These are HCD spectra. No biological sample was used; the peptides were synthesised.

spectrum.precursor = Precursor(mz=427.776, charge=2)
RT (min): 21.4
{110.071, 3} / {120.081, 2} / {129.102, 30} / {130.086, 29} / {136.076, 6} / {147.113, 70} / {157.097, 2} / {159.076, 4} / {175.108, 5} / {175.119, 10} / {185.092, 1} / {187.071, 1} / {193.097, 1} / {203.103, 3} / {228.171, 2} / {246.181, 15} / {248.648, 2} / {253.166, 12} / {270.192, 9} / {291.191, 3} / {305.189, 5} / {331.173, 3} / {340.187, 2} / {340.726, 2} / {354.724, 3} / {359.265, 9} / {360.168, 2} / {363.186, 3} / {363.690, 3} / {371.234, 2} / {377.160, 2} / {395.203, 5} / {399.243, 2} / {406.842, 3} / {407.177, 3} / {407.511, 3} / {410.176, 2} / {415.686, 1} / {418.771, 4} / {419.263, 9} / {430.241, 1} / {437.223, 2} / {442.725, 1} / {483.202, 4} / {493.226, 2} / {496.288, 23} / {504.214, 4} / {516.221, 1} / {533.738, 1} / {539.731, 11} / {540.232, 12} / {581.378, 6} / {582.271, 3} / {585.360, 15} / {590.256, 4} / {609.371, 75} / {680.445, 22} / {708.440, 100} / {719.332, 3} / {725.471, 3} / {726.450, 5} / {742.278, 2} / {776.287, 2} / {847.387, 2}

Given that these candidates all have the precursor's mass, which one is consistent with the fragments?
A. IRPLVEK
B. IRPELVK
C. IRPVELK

B, that is, IRPELVK. Totals of matched b and y ions: 6 for A, 12 for B and 6 for C.

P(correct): 95%
Ions assigned: 147.113 is y1, 246.181 is y2, 359.265 is y3, 585.360 is y5, 371.234 is y6++, 270.192 is b2, 496.288 is b4, 248.648 is b4++, 609.371 is b5, 305.189 is b5++, 708.440 is b6, 354.724 is b6++, 129.102 is y1-H2O, 130.086 is y1-NH3, 228.171 is y2-H2O, 253.166 is b2-NH3, 581.378 is a5, 680.445 is a6, 418.771 is prec-H2O++, 419.263 is prec-NH3++, 340.187 is internal-PEL